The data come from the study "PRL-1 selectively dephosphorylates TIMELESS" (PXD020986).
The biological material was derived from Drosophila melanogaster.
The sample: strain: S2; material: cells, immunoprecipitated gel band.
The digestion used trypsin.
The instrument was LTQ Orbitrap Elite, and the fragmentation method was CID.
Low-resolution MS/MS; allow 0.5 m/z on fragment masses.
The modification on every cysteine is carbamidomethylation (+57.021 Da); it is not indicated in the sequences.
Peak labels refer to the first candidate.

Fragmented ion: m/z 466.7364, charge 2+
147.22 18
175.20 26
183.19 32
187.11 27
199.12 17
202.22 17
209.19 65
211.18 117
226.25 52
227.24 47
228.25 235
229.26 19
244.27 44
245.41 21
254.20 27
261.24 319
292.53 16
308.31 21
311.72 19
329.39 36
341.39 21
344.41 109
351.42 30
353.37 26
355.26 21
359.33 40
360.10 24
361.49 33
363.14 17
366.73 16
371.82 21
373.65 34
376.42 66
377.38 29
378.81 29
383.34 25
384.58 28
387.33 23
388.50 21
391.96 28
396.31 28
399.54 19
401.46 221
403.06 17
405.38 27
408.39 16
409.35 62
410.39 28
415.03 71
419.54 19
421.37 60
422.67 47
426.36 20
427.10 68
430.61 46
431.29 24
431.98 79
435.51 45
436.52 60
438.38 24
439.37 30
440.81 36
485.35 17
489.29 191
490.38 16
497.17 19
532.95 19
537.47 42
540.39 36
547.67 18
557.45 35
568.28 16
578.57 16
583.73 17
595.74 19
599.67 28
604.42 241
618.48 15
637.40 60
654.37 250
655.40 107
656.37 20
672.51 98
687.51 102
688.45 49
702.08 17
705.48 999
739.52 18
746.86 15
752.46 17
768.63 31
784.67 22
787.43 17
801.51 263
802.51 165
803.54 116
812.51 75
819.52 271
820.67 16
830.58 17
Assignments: y6 = 705.48; y2 = 261.24; y7 = 819.52; y7-H2O = 801.51; b6-H2O = 654.37; y5 = 604.42; b2 = 228.25; y7-H2O 2+ = 401.46; y4 = 489.29; b2-NH3 = 211.18; y6-H2O 2+ = 344.41; y6-H2O = 687.51; b6 = 672.51; y3 = 376.42; y2-NH3 = 244.27; b3 = 329.39; b5-NH3 = 540.39; b5 = 557.45; b4-H2O = 426.36; y4 13C = 490.38; y7 13C = 820.67
Match: INTDLDNK [0.99]
Molecular formula: C38H65N11O16
Precursor mass error: -3.0 ppm
Cleavages seen: 6 of 7
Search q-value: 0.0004
Protein match: Methylcytosine dioxygenase TET (Tet, M9NEY8)
Residues: 2687-2694
Species: Drosophila melanogaster
Precursor neutral mass: 931.458 Da
Order not shown by the fragments: N7-K8